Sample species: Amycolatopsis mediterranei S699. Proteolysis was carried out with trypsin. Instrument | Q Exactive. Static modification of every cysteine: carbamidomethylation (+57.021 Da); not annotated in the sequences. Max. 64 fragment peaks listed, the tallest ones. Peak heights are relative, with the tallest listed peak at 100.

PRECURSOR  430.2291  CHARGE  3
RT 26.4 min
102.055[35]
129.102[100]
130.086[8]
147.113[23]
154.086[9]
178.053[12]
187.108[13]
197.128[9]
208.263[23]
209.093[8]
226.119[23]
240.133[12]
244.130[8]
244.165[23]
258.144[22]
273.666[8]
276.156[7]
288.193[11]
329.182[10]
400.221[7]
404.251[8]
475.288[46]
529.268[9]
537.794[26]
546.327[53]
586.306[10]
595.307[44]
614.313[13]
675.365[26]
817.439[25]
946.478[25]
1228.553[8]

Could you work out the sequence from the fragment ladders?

In neutral form, the 3+ precursor at m/z 430.2291 has a mass of 1287.665 Da.

In the y series, reading runs from the C-terminus and begins at water plus a proton (19.018):
y1 147.113: +128.095 = K
y2 276.156: +129.043 = E
y3 404.251: +128.095 = K
y4 475.288: +71.037 = A
y5 546.327: +71.039 = A
y6 675.365: +129.038 = E
y8 817.439: +142.074 = a gap consistent with A + A
y9 946.478: +129.039 = E
Gap from the last y ion to MH+: 342.19 = perhaps R + W (order unknown)

So far the sequence reads [342.19 Da]E[142.074 Da]EAAKEK, with masses in place of the unread parts.

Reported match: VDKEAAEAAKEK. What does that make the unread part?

342.19: VDK, 342.190 by calculation
142.074: AA, 142.074 by calculation
The whole peptide comes to 1287.667 Da, against 1287.665 measured.

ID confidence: 0.99
Marked peaks:
102.055 imm(E)
129.102 y1-18
130.086 y1-17
147.113 y1
187.108 a2
244.130 internal DK
258.144 y2-18
273.666 y5^2
276.156 y2
329.182 y6-18^2
400.221 y8-18^2
404.251 y3
475.288 y4
537.794 y10^2
546.327 y5
586.306 y11-18^2
595.307 y11^2
614.313 b6
675.365 y6
817.439 y8
946.478 y9